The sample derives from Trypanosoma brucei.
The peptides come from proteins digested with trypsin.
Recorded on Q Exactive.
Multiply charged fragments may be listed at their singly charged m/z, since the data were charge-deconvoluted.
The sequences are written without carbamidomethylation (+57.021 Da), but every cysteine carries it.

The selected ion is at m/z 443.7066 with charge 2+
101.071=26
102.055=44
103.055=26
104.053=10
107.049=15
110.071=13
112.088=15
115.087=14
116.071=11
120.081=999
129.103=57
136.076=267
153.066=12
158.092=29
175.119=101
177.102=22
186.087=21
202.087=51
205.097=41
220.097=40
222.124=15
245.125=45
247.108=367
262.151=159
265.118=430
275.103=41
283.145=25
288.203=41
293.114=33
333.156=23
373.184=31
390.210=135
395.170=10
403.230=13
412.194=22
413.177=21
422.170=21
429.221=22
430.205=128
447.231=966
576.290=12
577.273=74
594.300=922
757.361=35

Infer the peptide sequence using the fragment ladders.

Given a precursor m/z of 443.7066 and a charge of 2+, the neutral mass equals 885.399 Da.

y ladder from the C-terminus, baseline water + proton = 19.018:
y1 175.119: +156.101 = R
y2 262.151: +87.032 = S
y3 390.210: +128.059 = Q
y4 447.231: +57.021 = G
y5 594.300: +147.069 = F
y6 757.361: +163.061 = Y
Gap from the last y ion to MH+: 129.04 = E

Peptide match EYFGQSR; calc. mass 885.398 Da.

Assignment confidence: 0.99
Fragment ions: 120.081 imm(F), 447.231 y(4), 594.300 y(5), 265.118 a(2), 136.076 imm(Y), 262.151 y(2), 390.210 y(3), 430.205 y(4)-17, 175.119 y(1), 577.273 y(5)-17, 245.125 y(2)-17, 102.055 a(1), 205.097 int. FG, 275.103 b(2)-18, 757.361 y(6), 293.114 b(2), 373.184 y(3)-17, 158.092 y(1)-17, 101.071 imm(Q), 333.156 int. FGQ, 177.102 int. FG-28, 429.221 y(4)-18, 422.170 b(3)-18, 186.087 int. GQ, 112.088 imm(R-17), 576.290 y(5)-18